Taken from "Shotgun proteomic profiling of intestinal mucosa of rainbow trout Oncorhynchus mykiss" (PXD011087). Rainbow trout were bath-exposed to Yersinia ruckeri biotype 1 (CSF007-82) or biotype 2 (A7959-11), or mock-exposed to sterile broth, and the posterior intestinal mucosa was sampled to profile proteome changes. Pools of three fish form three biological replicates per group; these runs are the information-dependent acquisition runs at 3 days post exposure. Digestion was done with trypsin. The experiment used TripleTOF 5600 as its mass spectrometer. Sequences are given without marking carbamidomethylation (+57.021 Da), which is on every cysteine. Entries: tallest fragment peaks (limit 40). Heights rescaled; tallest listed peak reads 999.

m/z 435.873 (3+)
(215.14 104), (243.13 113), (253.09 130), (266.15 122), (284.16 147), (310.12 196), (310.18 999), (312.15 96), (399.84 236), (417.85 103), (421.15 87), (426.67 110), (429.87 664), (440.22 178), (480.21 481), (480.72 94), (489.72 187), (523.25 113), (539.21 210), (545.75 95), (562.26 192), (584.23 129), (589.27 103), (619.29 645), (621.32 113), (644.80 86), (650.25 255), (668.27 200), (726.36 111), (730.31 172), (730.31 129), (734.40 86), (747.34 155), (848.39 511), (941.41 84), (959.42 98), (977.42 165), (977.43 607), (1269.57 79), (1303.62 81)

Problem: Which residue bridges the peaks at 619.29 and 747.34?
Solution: That is a gap of 128.05, so it matches glutamine (Q) (residue mass 128.06).

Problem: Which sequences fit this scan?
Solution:
1. QSIETQGHDYK (prob. 99%)

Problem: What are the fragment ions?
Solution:
  243.13 IE internal
  253.09 HD internal
  310.12 GHD internal
  310.18 y2
  312.15 b3-NH3
  429.87 parent-H2O+++
  440.22 b4-H2O
  480.21 y8-H2O++
  489.72 b9-H2O++
  545.75 y9++
  562.26 y4
  589.27 y10++
  619.29 y5
  730.31 y6-NH3
  747.34 y6
  848.39 y7
  959.42 y8-H2O
  977.43 y8

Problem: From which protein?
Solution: Type I keratin S8 (S8, Q90W73), residues 384 to 394 (other genes whose proteins hold it: 4).

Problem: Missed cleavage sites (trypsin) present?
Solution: Missed cleavages: none.